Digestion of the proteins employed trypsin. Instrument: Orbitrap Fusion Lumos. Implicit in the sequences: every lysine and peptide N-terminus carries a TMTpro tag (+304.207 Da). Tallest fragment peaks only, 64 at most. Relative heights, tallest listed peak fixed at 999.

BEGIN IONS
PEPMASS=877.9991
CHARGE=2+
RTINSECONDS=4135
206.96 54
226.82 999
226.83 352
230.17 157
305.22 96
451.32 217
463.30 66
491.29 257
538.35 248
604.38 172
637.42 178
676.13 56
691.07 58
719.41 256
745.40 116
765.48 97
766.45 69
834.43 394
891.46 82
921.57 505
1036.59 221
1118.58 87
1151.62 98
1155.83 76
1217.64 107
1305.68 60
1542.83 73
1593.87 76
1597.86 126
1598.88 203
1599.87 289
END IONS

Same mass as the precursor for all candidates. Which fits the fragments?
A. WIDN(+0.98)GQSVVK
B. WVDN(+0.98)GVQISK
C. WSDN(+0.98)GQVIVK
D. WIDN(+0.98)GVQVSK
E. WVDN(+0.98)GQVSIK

Result: D, WIDN(+0.98)GVQVSK.

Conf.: 99%
Matched peaks:
y1 451.32
y2 538.35
y3 637.42
y4 765.48
y6 921.57
y7 1036.59
y8 1151.62
b1 491.29
b2 604.38
b3 719.41
b4 834.43
b5 891.46
b7 1118.58
b8 1217.64
a1 463.30
whole tag 305.22